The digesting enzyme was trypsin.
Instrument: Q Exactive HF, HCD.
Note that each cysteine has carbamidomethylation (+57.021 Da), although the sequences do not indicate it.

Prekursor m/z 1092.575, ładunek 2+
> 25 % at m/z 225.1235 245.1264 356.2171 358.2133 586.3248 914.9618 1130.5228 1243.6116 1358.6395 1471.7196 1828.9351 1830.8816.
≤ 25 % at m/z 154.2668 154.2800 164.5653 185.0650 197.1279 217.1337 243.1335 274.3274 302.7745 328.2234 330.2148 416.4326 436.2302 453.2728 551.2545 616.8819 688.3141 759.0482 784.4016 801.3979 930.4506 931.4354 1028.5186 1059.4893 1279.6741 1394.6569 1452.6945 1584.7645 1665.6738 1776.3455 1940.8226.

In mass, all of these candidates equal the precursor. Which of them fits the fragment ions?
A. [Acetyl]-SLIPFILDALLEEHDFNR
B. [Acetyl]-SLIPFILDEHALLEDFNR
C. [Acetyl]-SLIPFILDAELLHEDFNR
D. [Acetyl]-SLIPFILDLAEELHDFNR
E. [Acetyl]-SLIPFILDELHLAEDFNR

Choose D, [Acetyl]-SLIPFILDLAEELHDFNR.

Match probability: 99%
Fragment annotation: y3 436.2302 | y4 551.2545 | y5 688.3141 | y6 801.3979 | y7 930.4506 | y8 1059.4893 | y9 1130.5228 | y10 1243.6116 | y11 1358.6395 | y12 1471.7196 | y15 1828.9351 | y15²⁺ 914.9618 | b2 243.1335 | b3 356.2171 | b4 453.2728 | y13-NH3²⁺ 784.4016 | b2-H2O 225.1235 | a3 328.2234 | int. PF-CO 217.1337 | int. PF 245.1264 | int. IPF 358.2133 | int. PFILD 586.3248